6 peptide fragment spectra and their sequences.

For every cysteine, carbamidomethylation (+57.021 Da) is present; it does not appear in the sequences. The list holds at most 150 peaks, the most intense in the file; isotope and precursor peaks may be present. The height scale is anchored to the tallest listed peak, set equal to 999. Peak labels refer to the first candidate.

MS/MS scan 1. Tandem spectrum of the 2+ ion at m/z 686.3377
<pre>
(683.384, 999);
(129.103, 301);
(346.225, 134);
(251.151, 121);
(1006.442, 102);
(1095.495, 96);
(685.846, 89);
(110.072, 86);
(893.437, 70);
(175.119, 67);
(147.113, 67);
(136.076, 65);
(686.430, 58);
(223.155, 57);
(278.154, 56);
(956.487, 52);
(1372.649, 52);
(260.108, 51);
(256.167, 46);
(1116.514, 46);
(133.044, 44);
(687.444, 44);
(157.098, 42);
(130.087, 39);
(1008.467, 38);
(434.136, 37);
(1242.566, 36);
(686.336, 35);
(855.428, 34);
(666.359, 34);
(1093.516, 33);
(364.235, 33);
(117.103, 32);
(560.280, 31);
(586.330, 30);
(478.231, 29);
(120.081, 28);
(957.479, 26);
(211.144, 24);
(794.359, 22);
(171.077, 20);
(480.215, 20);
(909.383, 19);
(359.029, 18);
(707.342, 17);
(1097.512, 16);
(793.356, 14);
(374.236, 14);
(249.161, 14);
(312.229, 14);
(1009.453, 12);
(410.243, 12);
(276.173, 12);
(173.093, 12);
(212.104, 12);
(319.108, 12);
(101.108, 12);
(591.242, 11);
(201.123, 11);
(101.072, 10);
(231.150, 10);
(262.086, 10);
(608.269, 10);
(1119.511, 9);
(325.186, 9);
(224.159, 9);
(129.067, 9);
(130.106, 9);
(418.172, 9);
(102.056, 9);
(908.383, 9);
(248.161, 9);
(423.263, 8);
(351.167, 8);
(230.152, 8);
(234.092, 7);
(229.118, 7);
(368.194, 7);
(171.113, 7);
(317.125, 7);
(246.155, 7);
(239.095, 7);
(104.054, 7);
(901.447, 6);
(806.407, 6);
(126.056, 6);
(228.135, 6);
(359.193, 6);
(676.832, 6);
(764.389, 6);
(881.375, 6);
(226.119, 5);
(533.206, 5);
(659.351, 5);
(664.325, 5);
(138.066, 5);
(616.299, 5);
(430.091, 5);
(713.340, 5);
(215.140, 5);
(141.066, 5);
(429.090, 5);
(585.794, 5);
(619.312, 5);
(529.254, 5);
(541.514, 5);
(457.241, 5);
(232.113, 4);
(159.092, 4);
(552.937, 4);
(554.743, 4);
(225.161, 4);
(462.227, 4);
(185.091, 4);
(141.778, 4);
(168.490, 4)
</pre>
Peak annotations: y1 at 175.119 | y5 at 586.330 | y6 at 683.384 | y8 at 855.428 | y9 at 956.487 | y10 at 1116.514 | b2 at 157.098 | b3 at 256.167 | y6-NH3 at 666.359 | a2 at 129.103 | prec^2 at 686.336 | internal TV at 201.123 | internal PN at 212.104 | internal VC-CO at 232.113 | internal CT-CO at 234.092 | internal VC at 260.108 | internal CT at 262.086 | internal CTG at 319.108 | internal CTGD at 434.136 | Imm-C(cam) at 133.044 | a2 13C at 130.106
Top hit: GVVCTGDPPNTVR
Probability correct: 98%
Competing matches: none
Theoretical neutral mass: 1370.6612 Da
Error: -0.3 ppm
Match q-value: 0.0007
Protein's organism: Trypanosoma brucei
Likely also present: KFSDSVVQSDMK (2+), giving y1 at 147.113 | b2 at 276.173 | y2 at 278.154 | b4 at 478.231 | y4 at 480.215 | y5 at 608.269 | y6 at 707.342 | y7 at 806.407 | y8 at 893.437 | y9 at 1008.467 | b10 at 1093.516 | y10 at 1095.495 | y11 at 1242.566

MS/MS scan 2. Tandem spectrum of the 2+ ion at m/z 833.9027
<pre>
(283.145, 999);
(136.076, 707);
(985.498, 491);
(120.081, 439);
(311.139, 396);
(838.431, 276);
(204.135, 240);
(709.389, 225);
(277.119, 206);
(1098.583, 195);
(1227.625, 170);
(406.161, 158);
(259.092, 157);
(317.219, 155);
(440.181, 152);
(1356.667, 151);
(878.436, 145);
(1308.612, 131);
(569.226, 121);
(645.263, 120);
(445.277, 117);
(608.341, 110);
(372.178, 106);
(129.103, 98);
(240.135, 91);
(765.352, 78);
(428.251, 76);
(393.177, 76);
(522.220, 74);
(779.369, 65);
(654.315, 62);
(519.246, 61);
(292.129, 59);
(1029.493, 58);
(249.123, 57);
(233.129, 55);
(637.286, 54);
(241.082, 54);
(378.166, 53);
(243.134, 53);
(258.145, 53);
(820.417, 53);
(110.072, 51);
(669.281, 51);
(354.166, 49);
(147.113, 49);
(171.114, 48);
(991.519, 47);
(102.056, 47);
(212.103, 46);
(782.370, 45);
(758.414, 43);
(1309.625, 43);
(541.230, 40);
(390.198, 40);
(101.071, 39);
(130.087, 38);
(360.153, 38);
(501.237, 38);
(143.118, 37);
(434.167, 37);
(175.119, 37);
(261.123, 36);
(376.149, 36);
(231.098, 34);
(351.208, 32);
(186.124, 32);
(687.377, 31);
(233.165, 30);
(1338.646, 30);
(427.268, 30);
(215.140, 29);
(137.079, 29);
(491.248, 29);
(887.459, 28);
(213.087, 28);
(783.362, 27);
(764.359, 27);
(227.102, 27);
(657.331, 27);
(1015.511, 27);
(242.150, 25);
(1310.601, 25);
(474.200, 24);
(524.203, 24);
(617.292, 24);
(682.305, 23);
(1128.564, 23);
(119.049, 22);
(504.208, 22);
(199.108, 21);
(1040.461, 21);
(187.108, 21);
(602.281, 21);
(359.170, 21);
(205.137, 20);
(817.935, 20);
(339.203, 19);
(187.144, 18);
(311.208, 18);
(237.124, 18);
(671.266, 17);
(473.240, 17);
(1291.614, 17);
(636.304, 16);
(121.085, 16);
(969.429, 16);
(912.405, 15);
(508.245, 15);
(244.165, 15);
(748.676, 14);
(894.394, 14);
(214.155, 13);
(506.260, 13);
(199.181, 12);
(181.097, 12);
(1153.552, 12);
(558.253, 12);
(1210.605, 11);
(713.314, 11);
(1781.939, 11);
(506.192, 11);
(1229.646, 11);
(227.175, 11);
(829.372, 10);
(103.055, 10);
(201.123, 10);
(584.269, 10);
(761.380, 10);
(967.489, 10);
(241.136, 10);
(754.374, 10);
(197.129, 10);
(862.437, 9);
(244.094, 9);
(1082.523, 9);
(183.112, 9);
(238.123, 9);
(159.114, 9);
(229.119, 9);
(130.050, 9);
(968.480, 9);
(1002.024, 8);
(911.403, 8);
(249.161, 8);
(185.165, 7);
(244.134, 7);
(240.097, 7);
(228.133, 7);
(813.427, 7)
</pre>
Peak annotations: y1 at 147.113 | y2 at 204.135 | y3 at 317.219 | y4 at 445.277 | y5 at 608.341 | y6 at 709.389 | y7 at 838.431 | y8 at 985.498 | y9 at 1098.583 | y10 at 1227.625 | y11 at 1356.667 | b2 at 311.139 | b3 at 440.181 | b4 at 569.226 | b5 at 682.305 | b6 at 829.372 | y1-H2O at 129.103 | y1-NH3 at 130.087 | y2-H2O at 186.124 | y2-NH3 at 187.108 | y4-H2O at 427.268 | y4-NH3 at 428.251 | y7-H2O at 820.417 | y8-H2O at 967.489 | y8-NH3 at 968.480 | y10-NH3 at 1210.605 | a2 at 283.145 | a4 at 541.230 | a5 at 654.315 | internal IG-CO at 143.118 | internal IG at 171.114 | internal ET-H2O at 213.087 | internal QI-CO at 214.155 | internal EL-CO at 215.140 | internal ET at 231.098 | internal EE-H2O at 241.082 | internal QI at 242.150 | internal EL at 243.134 | internal FE-CO at 249.123 | internal EE at 259.092 | internal FE at 277.119 | internal YQ at 292.129 | internal EEL-H2O at 354.166 | internal FET-H2O at 360.153 | internal EEL at 372.178 | internal FET at 378.166 | internal TYQ at 393.177 | internal FEE at 406.161 | internal LFET at 491.248 | internal TYQI at 506.260 | internal FEEL at 519.246 | internal ETYQ at 522.220 | Imm-Q at 101.071 | Imm-E at 102.056 | Imm-F at 120.081 | Imm-Y at 136.076 | Imm-F 13C at 121.085 | Imm-Y 13C at 137.079 | y2 13C at 205.137
Top hit: YFEELFETYQIGK
Probability correct: 99%
Competing matches: none
Theoretical neutral mass: 1665.7926 Da
Error: -1.1 ppm
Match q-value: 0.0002
Protein's organism: Trypanosoma brucei

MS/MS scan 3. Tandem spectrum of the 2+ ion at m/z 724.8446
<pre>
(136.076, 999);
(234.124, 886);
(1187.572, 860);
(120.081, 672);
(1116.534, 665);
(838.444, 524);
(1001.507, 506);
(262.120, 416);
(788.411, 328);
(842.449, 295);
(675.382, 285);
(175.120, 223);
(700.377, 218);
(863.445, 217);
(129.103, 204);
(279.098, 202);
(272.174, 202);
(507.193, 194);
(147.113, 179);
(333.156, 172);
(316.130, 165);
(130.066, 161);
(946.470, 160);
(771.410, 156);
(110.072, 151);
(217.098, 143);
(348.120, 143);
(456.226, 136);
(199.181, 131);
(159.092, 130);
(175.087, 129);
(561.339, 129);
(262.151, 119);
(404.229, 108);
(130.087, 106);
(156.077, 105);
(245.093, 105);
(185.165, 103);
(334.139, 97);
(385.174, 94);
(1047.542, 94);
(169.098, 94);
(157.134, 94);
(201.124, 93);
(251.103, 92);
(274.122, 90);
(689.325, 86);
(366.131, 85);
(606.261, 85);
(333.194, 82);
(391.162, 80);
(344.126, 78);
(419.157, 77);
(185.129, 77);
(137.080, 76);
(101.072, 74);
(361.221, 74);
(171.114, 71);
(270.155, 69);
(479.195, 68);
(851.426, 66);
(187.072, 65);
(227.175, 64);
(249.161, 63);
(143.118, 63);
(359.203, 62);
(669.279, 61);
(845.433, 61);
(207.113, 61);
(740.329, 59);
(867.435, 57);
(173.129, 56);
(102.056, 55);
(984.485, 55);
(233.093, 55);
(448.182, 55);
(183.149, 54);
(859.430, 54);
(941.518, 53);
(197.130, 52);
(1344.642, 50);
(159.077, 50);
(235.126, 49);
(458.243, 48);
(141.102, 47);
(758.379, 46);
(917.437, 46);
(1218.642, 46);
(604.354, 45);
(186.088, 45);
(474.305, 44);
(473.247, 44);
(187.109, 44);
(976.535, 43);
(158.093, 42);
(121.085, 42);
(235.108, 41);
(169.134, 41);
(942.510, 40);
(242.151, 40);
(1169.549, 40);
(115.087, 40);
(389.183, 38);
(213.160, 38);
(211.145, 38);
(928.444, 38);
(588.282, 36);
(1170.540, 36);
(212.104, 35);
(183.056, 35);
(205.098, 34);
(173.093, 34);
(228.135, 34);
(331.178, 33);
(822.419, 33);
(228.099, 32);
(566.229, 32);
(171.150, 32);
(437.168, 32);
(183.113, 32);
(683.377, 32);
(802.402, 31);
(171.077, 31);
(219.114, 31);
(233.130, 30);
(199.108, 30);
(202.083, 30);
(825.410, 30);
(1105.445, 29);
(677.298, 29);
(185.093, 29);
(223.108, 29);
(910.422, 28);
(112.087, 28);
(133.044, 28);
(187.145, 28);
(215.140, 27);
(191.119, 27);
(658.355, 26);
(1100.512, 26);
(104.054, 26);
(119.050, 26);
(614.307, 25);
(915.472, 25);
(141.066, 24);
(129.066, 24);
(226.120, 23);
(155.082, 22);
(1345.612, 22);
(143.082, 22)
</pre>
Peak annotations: y1 at 175.120 | y2 at 262.151 | y3 at 361.221 | y4 at 474.305 | y5 at 561.339 | y6 at 675.382 | y7 at 838.444 | y8 at 1001.507 | y9 at 1116.534 | y10 at 1187.572 | b2 at 262.120 | b3 at 333.156 | b4 at 448.182 | y1-NH3 at 158.093 | y6-NH3 at 658.355 | y8-NH3 at 984.485 | b2-NH3 at 245.093 | b3-NH3 at 316.130 | a2 at 234.124 | internal AD-CO at 159.077 | internal VS-H2O at 169.098 | internal SL-CO at 173.129 | internal SL-H2O at 183.113 | internal LV-CO at 185.165 | internal AD at 187.072 | internal VS at 187.109 | internal FA-CO at 191.119 | internal SL at 201.124 | internal NS at 202.083 | internal LV at 213.160 | internal FA at 219.114 | internal DY-CO at 251.103 | internal DY at 279.098 | internal FAD at 334.139 | Imm-R-NH3 at 112.087 | Imm-F at 120.081 | Imm-Y at 136.076 | Imm-F 13C at 121.085 | Imm-Y 13C at 137.080 | a2 13C at 235.126
Top hit: NFADYYNSLVSR
Probability correct: 99%
Competing matches: none
Theoretical neutral mass: 1447.6732 Da
Error: +1.0 ppm
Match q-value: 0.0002
Protein's organism: Trypanosoma brucei

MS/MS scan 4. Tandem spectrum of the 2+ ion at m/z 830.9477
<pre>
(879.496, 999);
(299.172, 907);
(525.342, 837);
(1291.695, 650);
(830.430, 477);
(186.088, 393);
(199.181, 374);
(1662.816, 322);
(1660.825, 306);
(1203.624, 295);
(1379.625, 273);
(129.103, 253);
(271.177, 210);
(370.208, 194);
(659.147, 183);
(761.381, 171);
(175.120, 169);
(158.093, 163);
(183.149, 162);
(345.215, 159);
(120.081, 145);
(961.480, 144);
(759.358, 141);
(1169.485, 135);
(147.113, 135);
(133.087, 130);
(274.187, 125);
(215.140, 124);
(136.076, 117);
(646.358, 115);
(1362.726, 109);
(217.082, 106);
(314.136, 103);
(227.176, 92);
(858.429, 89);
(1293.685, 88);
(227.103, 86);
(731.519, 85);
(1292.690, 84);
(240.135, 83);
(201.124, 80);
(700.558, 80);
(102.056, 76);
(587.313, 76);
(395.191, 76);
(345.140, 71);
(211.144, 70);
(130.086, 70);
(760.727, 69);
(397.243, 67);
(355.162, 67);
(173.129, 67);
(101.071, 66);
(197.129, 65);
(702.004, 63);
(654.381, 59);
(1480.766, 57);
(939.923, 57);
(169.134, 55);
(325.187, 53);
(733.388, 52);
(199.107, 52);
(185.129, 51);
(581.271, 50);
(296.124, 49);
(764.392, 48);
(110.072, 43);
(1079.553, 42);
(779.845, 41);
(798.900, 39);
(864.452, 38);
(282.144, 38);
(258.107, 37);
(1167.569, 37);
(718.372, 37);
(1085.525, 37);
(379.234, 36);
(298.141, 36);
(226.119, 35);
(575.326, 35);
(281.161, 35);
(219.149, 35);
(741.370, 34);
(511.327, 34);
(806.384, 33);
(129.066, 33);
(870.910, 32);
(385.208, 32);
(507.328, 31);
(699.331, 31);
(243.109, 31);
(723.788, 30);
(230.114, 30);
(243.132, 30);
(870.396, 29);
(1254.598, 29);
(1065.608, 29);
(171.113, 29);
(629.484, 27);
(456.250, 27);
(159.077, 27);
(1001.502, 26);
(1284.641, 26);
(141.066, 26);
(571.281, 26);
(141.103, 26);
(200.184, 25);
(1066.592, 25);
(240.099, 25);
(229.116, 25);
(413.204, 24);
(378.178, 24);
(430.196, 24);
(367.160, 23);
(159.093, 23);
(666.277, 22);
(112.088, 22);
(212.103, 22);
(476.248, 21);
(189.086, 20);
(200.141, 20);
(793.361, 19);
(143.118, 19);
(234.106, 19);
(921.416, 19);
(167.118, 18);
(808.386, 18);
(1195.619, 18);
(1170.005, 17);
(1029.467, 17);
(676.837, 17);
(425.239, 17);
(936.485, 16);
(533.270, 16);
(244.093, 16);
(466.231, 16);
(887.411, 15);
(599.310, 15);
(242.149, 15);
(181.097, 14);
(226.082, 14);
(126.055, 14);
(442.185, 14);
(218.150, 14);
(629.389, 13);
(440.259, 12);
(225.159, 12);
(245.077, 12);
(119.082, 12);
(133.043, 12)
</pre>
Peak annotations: y1 at 147.113 | y2 at 218.150 | y5 at 525.342 | y6 at 654.381 | y8 at 879.496 | y10 at 1065.608 | y12 at 1291.695 | y12^2 at 646.358 | y13 at 1362.726 | b2 at 186.088 | b3 at 299.172 | b4 at 370.208 | y1-H2O at 129.103 | y1-NH3 at 130.086 | y2-H2O at 200.141 | y2-NH3 at 201.124 | b3-H2O at 281.161 | b3-NH3 at 282.144 | b8-H2O at 764.392 | a2 at 158.093 | a3 at 271.177 | internal VP-CO at 169.134 | internal PL-CO at 183.149 | internal AL at 185.129 | internal ES-CO at 189.086 | internal VP at 197.129 | internal PE-CO at 199.107 | internal PL at 211.144 | internal ES at 217.082 | internal PQ at 226.119 | internal PE at 227.103 | internal QE-CO at 230.114 | internal QE-H2O at 240.099 | internal QE at 258.107 | internal PES-H2O at 296.124 | internal APE at 298.141 | internal PES at 314.136 | internal VPQ at 325.187 | internal PQE at 355.162 | internal PPLA at 379.234 | internal PESV at 413.204 | Imm-Q at 101.071 | Imm-E at 102.056 | y12 13C at 1292.690 | y12 13C2 at 1293.685
Top hit: NALAPESVPQEPPLAK
Probability correct: 99%
Competing matches: none
Theoretical neutral mass: 1659.8832 Da
Error: -1.4 ppm
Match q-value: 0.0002
Protein's organism: Trypanosoma brucei

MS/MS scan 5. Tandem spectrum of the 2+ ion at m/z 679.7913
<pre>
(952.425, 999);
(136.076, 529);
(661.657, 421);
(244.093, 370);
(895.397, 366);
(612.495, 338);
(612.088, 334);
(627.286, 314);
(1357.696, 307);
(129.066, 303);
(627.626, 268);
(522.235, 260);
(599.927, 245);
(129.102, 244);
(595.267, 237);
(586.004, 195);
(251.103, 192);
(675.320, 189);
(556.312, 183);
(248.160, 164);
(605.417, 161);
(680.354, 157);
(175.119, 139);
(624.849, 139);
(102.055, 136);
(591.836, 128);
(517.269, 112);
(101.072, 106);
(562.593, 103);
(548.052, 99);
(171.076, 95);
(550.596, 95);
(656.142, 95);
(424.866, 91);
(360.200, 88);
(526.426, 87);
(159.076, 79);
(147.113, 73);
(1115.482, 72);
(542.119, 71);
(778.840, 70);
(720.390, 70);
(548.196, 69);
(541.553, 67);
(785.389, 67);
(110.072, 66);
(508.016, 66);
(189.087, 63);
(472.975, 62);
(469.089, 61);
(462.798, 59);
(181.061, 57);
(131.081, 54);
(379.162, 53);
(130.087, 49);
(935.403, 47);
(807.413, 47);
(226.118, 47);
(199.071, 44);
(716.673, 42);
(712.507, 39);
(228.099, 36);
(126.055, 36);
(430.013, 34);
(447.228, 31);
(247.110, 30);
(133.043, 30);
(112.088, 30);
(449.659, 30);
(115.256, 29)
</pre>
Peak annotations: y1 at 175.119 | y4 at 360.200 | y5 at 447.228 | y7 at 675.320 | y9 at 895.397 | y10 at 952.425 | y11 at 1115.482 | b2 at 129.066 | b3 at 244.093 | y10-NH3 at 935.403 | a2 at 101.072 | Imm-R-NH3 at 112.088 | Imm-Y at 136.076
Top hit: GADYGGYNNSAGGR
Probability correct: 99%
Competing matches: none
Theoretical neutral mass: 1357.5647 Da
Error: +2.5 ppm
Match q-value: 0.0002
Protein's organism: Trypanosoma brucei

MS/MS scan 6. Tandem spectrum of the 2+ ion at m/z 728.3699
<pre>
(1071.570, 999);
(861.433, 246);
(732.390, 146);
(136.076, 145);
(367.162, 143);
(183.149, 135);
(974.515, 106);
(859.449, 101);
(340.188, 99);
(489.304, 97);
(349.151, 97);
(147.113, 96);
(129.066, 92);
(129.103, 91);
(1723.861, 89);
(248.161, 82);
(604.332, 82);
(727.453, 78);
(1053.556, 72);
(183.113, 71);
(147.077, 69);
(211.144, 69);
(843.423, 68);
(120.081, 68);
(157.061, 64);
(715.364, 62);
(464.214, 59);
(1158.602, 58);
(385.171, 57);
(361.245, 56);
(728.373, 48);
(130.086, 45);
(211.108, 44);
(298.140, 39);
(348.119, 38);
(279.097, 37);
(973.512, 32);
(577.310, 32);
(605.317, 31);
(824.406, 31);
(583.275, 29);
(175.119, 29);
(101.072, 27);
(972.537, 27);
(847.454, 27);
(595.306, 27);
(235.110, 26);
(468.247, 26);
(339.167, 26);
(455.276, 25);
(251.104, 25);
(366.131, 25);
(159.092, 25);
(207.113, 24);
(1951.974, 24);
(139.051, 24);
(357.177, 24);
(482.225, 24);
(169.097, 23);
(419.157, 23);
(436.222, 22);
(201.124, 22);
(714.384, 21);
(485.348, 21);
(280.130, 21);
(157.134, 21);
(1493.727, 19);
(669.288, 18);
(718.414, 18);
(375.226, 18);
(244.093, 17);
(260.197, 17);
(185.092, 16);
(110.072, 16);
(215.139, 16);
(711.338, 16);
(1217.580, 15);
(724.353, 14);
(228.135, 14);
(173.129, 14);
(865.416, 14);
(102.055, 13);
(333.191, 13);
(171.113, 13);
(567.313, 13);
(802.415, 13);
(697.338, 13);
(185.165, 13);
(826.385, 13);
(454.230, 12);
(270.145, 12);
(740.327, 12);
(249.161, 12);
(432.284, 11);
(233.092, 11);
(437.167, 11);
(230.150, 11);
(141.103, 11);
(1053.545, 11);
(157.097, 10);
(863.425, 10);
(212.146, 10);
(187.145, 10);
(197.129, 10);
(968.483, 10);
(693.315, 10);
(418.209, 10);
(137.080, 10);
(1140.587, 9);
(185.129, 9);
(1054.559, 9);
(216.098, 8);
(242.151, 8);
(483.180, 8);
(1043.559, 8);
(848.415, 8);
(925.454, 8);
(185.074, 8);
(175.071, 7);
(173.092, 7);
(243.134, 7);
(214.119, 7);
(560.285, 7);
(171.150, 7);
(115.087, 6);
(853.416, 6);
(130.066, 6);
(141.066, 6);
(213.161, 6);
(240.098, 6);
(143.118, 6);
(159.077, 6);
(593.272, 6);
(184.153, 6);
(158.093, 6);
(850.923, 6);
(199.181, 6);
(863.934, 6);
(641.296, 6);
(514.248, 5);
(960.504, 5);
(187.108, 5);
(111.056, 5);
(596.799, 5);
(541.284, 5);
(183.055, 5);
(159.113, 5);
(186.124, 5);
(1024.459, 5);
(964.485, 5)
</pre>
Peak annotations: y1 at 147.113 | y2 at 248.161 | y3 at 361.245 | y4 at 432.284 | y5 at 489.304 | y6 at 604.332 | y7 at 732.390 | y8 at 861.433 | y9 at 974.515 | y10 at 1071.570 | y11 at 1158.602 | b2 at 211.108 | b3 at 298.140 | b4 at 385.171 | b5 at 482.225 | b6 at 595.306 | b7 at 724.353 | b10 at 1024.459 | y1-H2O at 129.103 | y1-NH3 at 130.086 | y2-H2O at 230.150 | y7-H2O at 714.384 | y7-NH3 at 715.364 | y8-H2O at 843.423 | y10-H2O at 1053.556 | y11-H2O at 1140.587 | b3-H2O at 280.130 | b4-H2O at 367.162 | b5-H2O at 464.214 | a2 at 183.113 | a3 at 270.145 | a4 at 357.177 | a5 at 454.230 | a6 at 567.313 | prec^2 at 728.373 | internal GA at 129.066 | internal SS-CO at 147.077 | internal SS-H2O at 157.061 | internal SP-CO at 157.097 | internal AL-CO at 157.134 | internal VS-CO at 159.113 | internal VS-H2O at 169.097 | internal SS at 175.071 | internal PL-CO at 183.149 | internal SP at 185.092 | internal AL at 185.129 | internal VS at 187.108 | internal LT-CO at 187.145 | internal LT-H2O at 197.129 | internal PL at 211.144 | internal LT at 215.139 | internal QD-CO at 216.098 | internal GAL at 242.151 | internal LE at 243.134 | internal QD at 244.093 | internal PLE at 340.188 | internal PLEQ at 468.247 | internal PLEQD at 583.275 | Imm-Q at 101.072 | Imm-E at 102.055 | internal PL-CO 13C at 184.153 | internal PL 13C at 212.146 | y2 13C at 249.161 | y10-H2O 13C at 1054.559
Top hit: [Gln->pyro-Glu]-QVSSPLEQDGALTK
Probability correct: 99%
Competing matches: none
Theoretical neutral mass: 1454.7253 Da
Error: -0.0 ppm
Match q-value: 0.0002
Protein's organism: Trypanosoma brucei

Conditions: Sample: Trypanosoma brucei. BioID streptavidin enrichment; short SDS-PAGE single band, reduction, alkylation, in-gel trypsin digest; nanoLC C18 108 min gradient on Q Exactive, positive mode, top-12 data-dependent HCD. The peptides result from digestion with trypsin. Analysis was carried out on Q Exactive. The software merged each recognised isotope cluster into one peak at charge 1.